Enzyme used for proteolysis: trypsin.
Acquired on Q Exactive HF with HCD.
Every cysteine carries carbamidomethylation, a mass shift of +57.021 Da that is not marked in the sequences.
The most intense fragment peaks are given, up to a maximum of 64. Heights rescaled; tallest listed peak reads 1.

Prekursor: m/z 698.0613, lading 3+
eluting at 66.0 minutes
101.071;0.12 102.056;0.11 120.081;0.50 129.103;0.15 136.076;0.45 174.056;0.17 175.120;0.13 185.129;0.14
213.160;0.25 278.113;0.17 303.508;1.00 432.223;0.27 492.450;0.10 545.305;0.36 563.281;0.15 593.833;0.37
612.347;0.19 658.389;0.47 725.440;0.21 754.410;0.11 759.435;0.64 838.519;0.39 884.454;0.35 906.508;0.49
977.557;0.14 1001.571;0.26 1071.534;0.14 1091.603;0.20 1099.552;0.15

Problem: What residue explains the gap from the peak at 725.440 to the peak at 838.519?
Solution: The spacing comes out at 113.079. That corresponds to leucine or isoleucine (L/I), residue mass 113.084.

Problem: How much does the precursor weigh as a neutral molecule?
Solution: Evaluating 3 × (m/z − 1.00728) gives 2091.162 Da.

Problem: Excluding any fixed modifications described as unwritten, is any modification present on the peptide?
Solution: No, none to report.

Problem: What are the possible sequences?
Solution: KGVAQQLLYNAFTLIQER [high, 99%]

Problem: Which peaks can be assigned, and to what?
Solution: y6 (759.435), F immonium (120.081), y7 (906.508), y5 (658.389), Y immonium (136.076), b8 (838.519), b11++ (593.833), y4 (545.305), y3 (432.223), b9 (1001.571), b7 (725.440), y9 (1091.603), b6 (612.347), int(YN) (278.113), y8 (977.557), y1 (175.120), Q immonium (101.071), E immonium (102.056)